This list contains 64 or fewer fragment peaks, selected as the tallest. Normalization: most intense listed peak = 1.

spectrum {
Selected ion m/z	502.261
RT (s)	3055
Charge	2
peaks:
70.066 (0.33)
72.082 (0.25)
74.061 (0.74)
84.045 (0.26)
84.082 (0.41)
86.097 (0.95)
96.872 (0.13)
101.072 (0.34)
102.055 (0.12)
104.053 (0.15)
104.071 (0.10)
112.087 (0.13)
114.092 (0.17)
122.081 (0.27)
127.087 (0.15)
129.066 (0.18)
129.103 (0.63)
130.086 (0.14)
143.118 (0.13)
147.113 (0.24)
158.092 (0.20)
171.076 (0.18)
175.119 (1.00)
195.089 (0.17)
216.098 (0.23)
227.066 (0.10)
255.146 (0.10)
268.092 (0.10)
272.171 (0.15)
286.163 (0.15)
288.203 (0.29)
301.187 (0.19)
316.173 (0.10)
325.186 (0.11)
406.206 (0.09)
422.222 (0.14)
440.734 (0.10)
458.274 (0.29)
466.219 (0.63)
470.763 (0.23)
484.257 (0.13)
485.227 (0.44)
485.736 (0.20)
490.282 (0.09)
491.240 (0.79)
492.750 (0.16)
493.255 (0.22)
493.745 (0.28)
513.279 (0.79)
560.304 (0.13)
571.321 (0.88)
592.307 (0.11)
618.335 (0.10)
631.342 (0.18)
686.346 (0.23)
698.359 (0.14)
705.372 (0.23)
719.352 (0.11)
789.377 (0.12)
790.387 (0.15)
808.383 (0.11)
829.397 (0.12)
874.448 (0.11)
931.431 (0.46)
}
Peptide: (+57.02)-RALDQGMR
Certainty: 75%
Identified fragments: 84.045 imm Q-NH3, 86.097 imm L/I, 101.072 imm Q, 104.053 imm M, 112.087 imm R-NH3, 158.092 y1-NH3+, 175.119 y1+, 491.240 y4+, 493.255 precursor-H2O++, 493.745 precursor-NH3++, 513.279 b4+, 698.359 b6+, 719.352 y6+, 790.387 y7+, 829.397 b7+

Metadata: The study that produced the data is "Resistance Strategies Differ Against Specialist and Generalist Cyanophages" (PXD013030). The sample: organism: Synechococcus; treatment: cyanophage infection. The protease used was trypsin. Run on Q Exactive, fragmented with HCD.